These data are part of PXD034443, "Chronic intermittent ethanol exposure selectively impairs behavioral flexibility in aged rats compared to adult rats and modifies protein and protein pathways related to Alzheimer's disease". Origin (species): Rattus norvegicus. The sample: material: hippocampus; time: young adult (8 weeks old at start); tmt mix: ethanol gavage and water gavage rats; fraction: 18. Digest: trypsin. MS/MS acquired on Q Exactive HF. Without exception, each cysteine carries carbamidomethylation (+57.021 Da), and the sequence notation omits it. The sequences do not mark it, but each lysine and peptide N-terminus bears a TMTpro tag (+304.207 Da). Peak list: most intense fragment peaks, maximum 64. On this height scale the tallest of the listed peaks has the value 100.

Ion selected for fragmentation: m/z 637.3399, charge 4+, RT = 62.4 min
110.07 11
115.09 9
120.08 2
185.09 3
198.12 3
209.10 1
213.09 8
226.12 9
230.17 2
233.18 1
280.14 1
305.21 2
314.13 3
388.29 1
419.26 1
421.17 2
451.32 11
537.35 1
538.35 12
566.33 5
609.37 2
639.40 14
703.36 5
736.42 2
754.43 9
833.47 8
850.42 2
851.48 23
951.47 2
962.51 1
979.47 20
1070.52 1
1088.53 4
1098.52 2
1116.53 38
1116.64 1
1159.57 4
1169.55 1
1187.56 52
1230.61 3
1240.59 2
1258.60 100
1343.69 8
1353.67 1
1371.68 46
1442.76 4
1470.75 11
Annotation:
mz,ion
451.32,y1 +K
538.35,y2 +S
639.40,y3 +T
754.43,y4 +D
851.48,y5 +P
703.36,b4
850.42,b5 +F
979.47,b6 +E
1116.53,b7 +H
1187.56,b8 +A
1258.60,b9 +A
1371.68,b10 +L
1470.75,b11 +V
736.42,y4-H2O
833.47,y5-H2O
962.51,y6-NH3
1098.52,b7-H2O
1169.55,b8-H2O
1240.59,b9-H2O
1353.67,b10-H2O
951.47,a6
1088.53,a7
1159.57,a8
1230.61,a9
1343.69,a10
1442.76,a11
185.09,PD-CO internal
198.12,PQ-CO internal
209.10,HA internal
213.09,PD internal
226.12,PQ internal
280.14,HAA internal
314.13,PDT internal
110.07,imm H
120.08,imm F
305.21,whole tag
Peptide call: PGEDFEHAALVPQPDTSK, probability 0.98
PTMs: only the fixed ones
Chemical formula: C101[13C]14H178N24[15N]4O36
Explained intensity: 94%
Bonds covered: 13 of 17
Source protein: Microtubule-associated protein 2 (Map2, P15146)
Position in protein: 188-205
Observed mass: 2545.330 Da